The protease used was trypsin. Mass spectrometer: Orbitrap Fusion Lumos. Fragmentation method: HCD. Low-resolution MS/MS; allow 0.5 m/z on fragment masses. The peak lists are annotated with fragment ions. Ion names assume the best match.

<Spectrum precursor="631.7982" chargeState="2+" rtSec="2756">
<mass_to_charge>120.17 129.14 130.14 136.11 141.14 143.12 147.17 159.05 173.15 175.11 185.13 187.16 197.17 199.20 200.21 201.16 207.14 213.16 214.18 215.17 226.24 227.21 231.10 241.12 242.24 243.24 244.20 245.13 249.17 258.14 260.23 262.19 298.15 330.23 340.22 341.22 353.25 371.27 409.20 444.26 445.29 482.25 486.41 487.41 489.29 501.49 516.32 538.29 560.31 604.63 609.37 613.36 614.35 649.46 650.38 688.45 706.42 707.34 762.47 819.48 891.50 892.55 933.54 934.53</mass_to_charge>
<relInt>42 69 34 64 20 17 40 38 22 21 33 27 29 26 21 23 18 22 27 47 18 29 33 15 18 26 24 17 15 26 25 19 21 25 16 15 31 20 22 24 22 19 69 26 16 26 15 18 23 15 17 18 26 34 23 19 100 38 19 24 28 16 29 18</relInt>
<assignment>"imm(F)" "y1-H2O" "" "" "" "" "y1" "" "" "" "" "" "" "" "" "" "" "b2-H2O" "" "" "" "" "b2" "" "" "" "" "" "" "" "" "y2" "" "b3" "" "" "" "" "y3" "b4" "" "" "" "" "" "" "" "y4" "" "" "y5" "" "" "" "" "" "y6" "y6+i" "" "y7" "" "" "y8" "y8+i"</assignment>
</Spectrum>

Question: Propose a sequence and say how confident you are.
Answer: DDVNLPAEFDK, probability 99%